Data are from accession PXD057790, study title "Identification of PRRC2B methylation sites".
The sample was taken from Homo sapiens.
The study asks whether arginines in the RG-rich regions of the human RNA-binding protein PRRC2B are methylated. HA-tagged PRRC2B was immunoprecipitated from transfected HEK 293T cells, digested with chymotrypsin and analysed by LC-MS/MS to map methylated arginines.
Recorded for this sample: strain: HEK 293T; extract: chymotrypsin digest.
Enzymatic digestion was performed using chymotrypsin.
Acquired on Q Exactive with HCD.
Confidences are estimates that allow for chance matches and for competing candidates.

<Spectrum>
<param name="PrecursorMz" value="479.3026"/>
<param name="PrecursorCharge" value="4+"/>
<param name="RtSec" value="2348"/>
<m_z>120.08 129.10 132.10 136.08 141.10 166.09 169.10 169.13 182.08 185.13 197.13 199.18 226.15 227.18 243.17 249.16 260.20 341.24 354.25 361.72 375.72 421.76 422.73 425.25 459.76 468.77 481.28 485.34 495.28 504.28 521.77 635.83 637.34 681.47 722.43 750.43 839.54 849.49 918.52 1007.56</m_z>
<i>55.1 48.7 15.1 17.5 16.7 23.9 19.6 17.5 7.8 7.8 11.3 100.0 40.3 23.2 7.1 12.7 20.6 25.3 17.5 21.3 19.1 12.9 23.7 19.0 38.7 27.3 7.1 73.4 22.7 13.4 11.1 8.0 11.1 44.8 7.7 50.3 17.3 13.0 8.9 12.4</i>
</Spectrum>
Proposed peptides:
* LIPAPRGTGIVSAPVPKKL | 90%
Modifications: none; Chemical formula: C89H156N24O22; Precursor mass error: -0.7 ppm; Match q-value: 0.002; From protein: Small ribosomal subunit protein uS5 (RPS2, P15880); Organism: Homo sapiens; Precursor neutral mass: 1913.181 Da; Order not fixed by the main ion series: P3-V11, S12-A13, P14-V15, P16-K17
Peak annotations: 132.10 y_1 | 199.18 a_2 | 227.18 b_2 | 243.17 y_4 2+ | 260.20 y_2 | 341.24 y_6 2+ | 354.25 internal PKK | 485.34 y_4 | 681.47 y_6 | 839.54 y_8